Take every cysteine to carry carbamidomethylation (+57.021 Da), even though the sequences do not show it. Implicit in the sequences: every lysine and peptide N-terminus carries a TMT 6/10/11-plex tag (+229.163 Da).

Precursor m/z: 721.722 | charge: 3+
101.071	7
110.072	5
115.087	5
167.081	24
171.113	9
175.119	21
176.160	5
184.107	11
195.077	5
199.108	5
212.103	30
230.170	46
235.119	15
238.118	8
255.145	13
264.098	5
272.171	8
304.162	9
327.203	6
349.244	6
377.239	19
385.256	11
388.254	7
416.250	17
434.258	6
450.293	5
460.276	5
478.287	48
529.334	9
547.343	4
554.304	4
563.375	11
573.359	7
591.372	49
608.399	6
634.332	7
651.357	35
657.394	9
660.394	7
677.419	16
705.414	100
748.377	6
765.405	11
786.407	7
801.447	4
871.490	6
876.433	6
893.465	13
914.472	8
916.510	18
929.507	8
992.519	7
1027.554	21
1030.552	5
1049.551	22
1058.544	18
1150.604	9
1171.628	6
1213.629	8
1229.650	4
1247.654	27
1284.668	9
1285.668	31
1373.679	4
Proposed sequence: FTLNPNPTGVQNPHIER
Certainty: firm
Calculated mass: 2162.1435 Da
Share of listed intensity explained: 67%
Bonds covered: 14 of 16
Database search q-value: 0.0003
Protein: Dual specificity mitogen-activated protein kinase kinase 4 (MAP2K4, P45985)
Residues: 59-75
Species: Homo sapiens
Precursor neutral mass: 2162.144 Da
Annotated peaks: 705.414 b4 | 591.372 b3 | 478.287 b2 | 230.170 whole tag | 651.357 y5 | 212.103 internal-NP | 1247.654 y11 | 1049.551 y9 | 175.119 y1 | 377.239 b1 | 916.510 b6 | 677.419 a4 | 235.119 internal-PH | 893.465 y7 | 563.375 a3 | 184.107 internal-NP-CO | 765.405 y6 | 1150.604 y10 | 304.162 y2 | 171.113 internal-PT-CO | 101.071 immonium Q | 573.359 b3-H2O | 634.332 y5-NH3 | 1171.628 b9 | 349.244 a1 | 748.377 y6-NH3 | 876.433 y7-NH3 | 199.108 internal-PT | 460.276 b2-H2O | 110.072 immonium H | 450.293 a2 | 554.304 y4 | 1229.650 y11-H2O

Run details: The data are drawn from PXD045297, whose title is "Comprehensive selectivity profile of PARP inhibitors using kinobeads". The sample analysed here came from Homo sapiens. Conditions of this sample: material: lysate mix of HEK293, K-562, HepG2 cells and placenta; method: kinobeads pull-down, TMT labelled. Protease used: trypsin.